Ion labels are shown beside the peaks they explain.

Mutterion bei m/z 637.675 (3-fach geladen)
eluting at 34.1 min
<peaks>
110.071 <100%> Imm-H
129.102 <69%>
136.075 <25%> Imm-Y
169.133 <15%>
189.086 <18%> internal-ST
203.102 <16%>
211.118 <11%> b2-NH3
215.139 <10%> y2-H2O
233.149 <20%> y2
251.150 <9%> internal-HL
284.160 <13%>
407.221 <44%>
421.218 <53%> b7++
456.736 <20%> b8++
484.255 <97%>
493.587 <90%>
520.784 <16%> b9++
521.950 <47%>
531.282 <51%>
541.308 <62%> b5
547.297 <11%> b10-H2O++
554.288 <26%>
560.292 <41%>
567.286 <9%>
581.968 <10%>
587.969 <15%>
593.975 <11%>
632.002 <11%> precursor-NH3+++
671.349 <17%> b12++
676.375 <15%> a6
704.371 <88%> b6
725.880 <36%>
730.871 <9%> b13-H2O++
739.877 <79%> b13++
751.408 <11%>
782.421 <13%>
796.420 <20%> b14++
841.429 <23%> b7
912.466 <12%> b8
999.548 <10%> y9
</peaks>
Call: ARLAEYHAKATEHLSTL (very high)
Calculated mass: 1910.0010 Da | Matched intensity: 51% | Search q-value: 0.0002 | Protein match: Apolipoprotein A-I (APOA1, P02647) | Species: Homo sapiens | Order not shown by the fragments: A1-E5, A10-E12, T16-L17

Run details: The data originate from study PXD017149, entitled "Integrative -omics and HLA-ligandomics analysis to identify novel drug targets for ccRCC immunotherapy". This sample is of Homo sapiens origin. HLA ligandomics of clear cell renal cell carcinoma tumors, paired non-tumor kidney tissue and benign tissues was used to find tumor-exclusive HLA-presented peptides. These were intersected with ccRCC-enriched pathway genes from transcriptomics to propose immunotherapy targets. The sample: material: tumor tissue; clinical group: clear cell renal cell carcinoma; extract: HLA class II peptides (Tü39 and L243 immunoprecipitation). There was no protease digestion in this experiment. Instrument and fragmentation method: LTQ Orbitrap, HCD.